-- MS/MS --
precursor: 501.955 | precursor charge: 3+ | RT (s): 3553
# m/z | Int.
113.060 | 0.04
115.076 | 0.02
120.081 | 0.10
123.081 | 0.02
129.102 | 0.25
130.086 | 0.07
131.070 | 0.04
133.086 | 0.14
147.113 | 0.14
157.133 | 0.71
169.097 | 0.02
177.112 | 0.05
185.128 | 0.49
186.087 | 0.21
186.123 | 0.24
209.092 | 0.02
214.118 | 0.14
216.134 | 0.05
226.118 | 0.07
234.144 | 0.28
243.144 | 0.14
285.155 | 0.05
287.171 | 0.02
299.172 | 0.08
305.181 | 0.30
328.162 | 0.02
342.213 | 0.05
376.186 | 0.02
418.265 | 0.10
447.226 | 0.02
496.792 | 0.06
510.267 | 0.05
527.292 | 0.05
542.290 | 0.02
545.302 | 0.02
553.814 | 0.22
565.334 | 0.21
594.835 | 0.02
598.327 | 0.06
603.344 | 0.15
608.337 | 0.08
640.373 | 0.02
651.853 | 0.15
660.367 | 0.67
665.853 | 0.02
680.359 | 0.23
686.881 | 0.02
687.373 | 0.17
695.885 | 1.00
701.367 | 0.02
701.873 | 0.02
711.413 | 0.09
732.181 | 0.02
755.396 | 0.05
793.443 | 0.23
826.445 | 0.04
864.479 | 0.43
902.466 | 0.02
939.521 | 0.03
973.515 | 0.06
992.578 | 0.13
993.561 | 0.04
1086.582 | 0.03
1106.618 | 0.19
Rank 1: IANVNKALDFIASK
Certainty: 99%
Calculated mass: 1502.8457 Da | Bond coverage: 13 of 13 | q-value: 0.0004 | From protein: Alpha-actinin-3 (Actn3, O88990) | Position in protein: 103-116 | Measured neutral mass: 1502.843 Da | Stretches of unproven order: none
Labelled peaks: Imm-F at 120.081, y1-H2O at 129.102, y1-NH3 at 130.086, y1 at 147.113, a2 at 157.133, b2 at 185.128, int. AN at 186.087, int. NV-CO at 186.123, int. NV at 214.118, y2-H2O at 216.134, y2 at 234.144, int. NK at 243.144, int. ANV at 285.155, y3-H2O at 287.171, b3 at 299.172, y3 at 305.181, int. NVN at 328.162, int. VNK at 342.213, int. LDF at 376.186, y4 at 418.265, int. ALDF at 447.226, y9++ at 496.792, y10-NH3++ at 545.302, y10++ at 553.814, y5 at 565.334, y11-NH3++ at 594.835, y11++ at 603.344, b6 at 640.373, y12-NH3++ at 651.853, y12++ at 660.367, y6 at 680.359, y13-H2O++ at 686.881, y13-NH3++ at 687.373, y13++ at 695.885, b7 at 711.413, y7 at 793.443, y8 at 864.479, b9 at 939.521, y9 at 992.578, b10 at 1086.582, y10 at 1106.618

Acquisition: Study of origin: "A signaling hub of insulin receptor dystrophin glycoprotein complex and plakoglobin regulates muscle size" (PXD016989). Sample: Mus musculus. Anion exchange (Resource Q) peak fraction of mouse muscle plakoglobin complexes; SDS-PAGE, in-gel reduction, carbamidomethylation, trypsin digestion; C18 reverse-phase nanoLC, Q Exactive Plus, positive mode, top-10 HCD. Sample details: extract: anion exchange (Resource Q) protein complex fraction, SDS-PAGE lane in-gel digest. Enzymatic digestion was performed using trypsin. Fragmentation | HCD.